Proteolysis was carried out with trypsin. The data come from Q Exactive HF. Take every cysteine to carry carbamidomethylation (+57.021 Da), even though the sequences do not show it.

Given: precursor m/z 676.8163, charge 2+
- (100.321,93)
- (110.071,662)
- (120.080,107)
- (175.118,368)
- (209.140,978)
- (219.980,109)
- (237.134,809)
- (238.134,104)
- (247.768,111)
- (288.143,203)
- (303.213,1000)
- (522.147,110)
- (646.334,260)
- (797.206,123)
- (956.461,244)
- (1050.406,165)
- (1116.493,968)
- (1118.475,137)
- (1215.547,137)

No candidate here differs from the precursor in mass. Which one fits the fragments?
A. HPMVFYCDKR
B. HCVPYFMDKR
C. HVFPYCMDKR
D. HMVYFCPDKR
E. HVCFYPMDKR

E

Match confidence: firm
Peaks accounted for:
mz,ion
110.07,immonium H
120.08,immonium F
175.12,y1
209.14,a2
237.13,b2
303.21,y2
646.33,y5
956.46,y7
1050.41,b8
1116.49,y8
1215.55,y9